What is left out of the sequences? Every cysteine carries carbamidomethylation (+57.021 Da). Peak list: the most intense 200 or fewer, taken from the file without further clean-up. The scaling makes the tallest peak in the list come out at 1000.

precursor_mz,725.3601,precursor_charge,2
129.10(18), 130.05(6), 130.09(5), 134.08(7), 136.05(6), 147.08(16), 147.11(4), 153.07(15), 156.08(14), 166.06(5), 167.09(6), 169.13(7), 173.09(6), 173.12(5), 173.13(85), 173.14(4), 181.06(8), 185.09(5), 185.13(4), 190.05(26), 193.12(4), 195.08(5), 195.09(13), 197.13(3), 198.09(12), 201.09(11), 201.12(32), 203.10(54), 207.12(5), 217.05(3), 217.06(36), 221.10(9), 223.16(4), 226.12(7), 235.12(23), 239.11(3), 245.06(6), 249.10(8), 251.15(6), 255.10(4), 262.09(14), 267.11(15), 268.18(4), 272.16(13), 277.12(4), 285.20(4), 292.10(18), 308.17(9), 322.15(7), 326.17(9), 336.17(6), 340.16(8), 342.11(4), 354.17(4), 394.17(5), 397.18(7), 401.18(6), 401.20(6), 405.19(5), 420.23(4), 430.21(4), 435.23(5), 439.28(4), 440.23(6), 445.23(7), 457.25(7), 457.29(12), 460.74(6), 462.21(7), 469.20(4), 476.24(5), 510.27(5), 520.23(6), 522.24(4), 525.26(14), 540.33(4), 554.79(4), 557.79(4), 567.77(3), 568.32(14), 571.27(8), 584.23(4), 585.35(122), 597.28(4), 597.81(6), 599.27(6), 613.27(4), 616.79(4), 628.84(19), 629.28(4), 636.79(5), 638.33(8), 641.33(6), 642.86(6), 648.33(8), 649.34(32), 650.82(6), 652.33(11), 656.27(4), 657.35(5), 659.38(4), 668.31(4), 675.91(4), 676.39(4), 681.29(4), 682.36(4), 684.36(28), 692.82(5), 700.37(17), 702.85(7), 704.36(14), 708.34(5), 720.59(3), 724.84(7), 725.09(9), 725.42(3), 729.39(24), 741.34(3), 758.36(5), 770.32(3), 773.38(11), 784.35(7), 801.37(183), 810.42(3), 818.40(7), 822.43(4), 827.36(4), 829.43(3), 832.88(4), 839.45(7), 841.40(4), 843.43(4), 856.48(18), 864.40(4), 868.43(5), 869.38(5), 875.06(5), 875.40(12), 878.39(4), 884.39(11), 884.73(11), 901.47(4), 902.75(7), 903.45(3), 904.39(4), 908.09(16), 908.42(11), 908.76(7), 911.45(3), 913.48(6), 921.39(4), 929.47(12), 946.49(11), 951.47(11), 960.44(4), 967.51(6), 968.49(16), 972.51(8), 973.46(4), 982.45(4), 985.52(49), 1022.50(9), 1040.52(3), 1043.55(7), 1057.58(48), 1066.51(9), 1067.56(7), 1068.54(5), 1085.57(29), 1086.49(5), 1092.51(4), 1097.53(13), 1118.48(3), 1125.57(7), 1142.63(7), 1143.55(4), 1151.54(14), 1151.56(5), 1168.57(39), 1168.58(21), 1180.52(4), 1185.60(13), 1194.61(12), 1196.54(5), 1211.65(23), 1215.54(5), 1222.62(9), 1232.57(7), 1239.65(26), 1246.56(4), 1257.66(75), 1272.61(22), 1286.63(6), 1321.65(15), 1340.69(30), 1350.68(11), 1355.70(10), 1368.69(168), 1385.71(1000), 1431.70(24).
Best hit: SIAEERDKRM[+15.9949]AQ
Est. probability: 99%
PTMs: oxidation on M10
Calculated monoisotopic mass: 1448.7042 Da
Precursor mass error: +1.0 ppm
Backbone bonds with an ion: 8 of 11
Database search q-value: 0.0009
Taxon: Caenorhabditis elegans
Measured neutral mass: 1448.706 Da
Stretches of unproven order: S1-I2, R6-D7, M10-A11
Assignments:
801.37 b7
585.35 y5-CH4SO
173.13 a2
985.52 y8-CH4SO
1057.58 a9
201.12 b2
649.34 y5
1085.57 b9
1239.65 b11-CH4SO
856.48 y7-CH4SO
700.37 y6-CH4SO
147.08 y1
525.26 y8^2
1185.60 y10-CH4SO
272.16 b3
929.47 b8
201.09 y2-NH3
773.38 a7
652.33 b11^2
1067.56 b9-H2O
457.25 y4-CH4SO
784.35 b7-NH3
1232.57 y10-NH3
1286.63 b11-NH3
130.05 y1-NH3
460.74 y7^2
401.20 b4
1068.54 b9-NH3
616.79 y10-NH3^2
901.47 a8
911.45 b8-H2O
903.45 y7-NH3

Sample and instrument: Sampled organism(s): Caenorhabditis elegans. Experimental condition: strain: syp-4::ha(ie29); gfp::cosa-1(meIs8); genotype: HA-tagged SYP-4, GFP-tagged COSA-1; material: meiotic nuclei from germline; time: young adult (48 hours after L1); medium: peptone-enriched nematode growth medium with E. coli OP50; treatment: bait: anti-HA antibody (SYP-4::HA); extract: anti-HA immunoprecipitation, in-gel digestion. The enzyme used for digestion was chymotrypsin.